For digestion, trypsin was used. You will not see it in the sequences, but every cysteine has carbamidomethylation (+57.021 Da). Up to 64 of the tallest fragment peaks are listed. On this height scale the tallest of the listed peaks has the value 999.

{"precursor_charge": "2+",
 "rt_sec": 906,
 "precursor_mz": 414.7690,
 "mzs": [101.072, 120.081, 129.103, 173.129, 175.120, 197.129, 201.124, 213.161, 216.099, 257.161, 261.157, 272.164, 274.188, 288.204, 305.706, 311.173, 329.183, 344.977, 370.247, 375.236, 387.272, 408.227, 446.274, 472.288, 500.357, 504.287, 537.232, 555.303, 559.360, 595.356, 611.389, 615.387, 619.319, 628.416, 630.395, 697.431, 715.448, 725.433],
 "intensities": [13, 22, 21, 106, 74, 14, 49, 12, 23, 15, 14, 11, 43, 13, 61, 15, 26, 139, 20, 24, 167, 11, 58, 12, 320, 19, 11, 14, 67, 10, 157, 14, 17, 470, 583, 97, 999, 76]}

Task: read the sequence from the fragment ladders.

For the precursor at m/z 414.7690 in charge state 2+, the neutral mass is 827.523 Da.

y ions: C-terminus first, starting mass water plus a proton (19.018):
y1 175.120: +156.102 = R
y2 274.188: +99.068 = V
y3 387.272: +113.084 = L/I
y4 500.357: +113.085 = L/I
y5 628.416: +128.059 = Q
y6 715.448: +87.032 = S
Final y -> MH+: 113.08 = L/I

b-ion series, N-terminus onward, starting at 1.007 (a proton):
b2 201.124: +200.117 = perhaps L/I + S, or T + V (order unknown)
b3 329.183: +128.059 = Q

The peptide comes out as LSQILVR, calculated mass 827.523 Da. The steps do not tell L from I, so the letters chosen there are not shown by the ladders.

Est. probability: 99%
What each peak is: 175.120 y1+ | 274.188 y2+ | 387.272 y3+ | 500.357 y4+ | 628.416 y5+ | 715.448 y6+ | 201.124 b2+ | 329.183 b3+ | 257.161 y2-NH3+ | 370.247 y3-NH3+ | 611.389 y5-NH3+ | 697.431 y6-H2O+ | 311.173 b3-H2O+ | 173.129 a2+ | 213.161 int. LV | 216.099 int. SQ | 101.072 Imm-Q
Likely co-fragmented peptide: TVALASIR, charge 2, m/z 415.76; its peaks: 288.204 y2+ | 375.236 y3+ | 446.274 y4+ | 559.360 y5+ | 630.395 y6+